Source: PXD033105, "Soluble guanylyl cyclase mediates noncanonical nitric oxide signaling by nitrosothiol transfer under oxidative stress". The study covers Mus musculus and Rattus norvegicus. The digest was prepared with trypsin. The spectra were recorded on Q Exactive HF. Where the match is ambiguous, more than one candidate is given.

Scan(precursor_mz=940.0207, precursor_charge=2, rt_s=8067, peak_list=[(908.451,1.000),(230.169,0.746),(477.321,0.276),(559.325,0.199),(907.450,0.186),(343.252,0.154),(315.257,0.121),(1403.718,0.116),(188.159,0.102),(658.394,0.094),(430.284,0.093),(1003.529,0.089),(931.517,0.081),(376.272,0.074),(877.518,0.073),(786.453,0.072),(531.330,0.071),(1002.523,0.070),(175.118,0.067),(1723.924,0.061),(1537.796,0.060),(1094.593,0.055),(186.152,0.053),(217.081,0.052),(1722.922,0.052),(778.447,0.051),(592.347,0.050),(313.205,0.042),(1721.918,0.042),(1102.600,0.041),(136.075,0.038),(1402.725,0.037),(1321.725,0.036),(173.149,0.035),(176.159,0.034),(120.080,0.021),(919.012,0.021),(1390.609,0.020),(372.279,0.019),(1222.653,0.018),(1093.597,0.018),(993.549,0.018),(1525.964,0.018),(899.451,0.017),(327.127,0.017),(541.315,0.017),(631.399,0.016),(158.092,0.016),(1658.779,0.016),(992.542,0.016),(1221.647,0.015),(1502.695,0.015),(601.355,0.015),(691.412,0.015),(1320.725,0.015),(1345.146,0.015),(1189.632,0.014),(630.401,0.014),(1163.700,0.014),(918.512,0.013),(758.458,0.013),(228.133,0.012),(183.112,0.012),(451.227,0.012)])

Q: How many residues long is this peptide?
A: Peptide length = 13 residues.

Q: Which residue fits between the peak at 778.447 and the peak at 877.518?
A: Gap 99.071: valine (V), residue mass 99.068.

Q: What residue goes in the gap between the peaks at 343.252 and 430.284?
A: A difference of 87.032 is observed; it matches serine (S), residue mass 87.032.

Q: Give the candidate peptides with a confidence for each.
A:
  [+229.1629]-ISEVQTDVSVDTK[+229.1629]: 99%

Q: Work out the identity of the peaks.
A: 230.169 [cleaved tag]; 477.321 [y2]; 559.325 [b3]; 343.252 [b1]; 315.257 [a1]; 658.394 [b4]; 430.284 [b2]; 1003.529 [b7 13C]; 376.272 [y1]; 877.518 [y6]; 786.453 [b5]; 531.330 [a3]; 1002.523 [b7]; 778.447 [y5]; 592.347 [y3]; 1402.725 [b11]; 1222.653 [y9 13C]; 1093.597 [y8]; 993.549 [y7 13C]; 541.315 [b3-H2O]; 992.542 [y7]; 1221.647 [y9]; 691.412 [y4]; 1320.725 [y10]; 630.401 [a4]; 758.458 [a5]

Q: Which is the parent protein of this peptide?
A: Twinfilin-1 (Twf1, Q5RJR2, Rattus norvegicus), residues 159 to 171.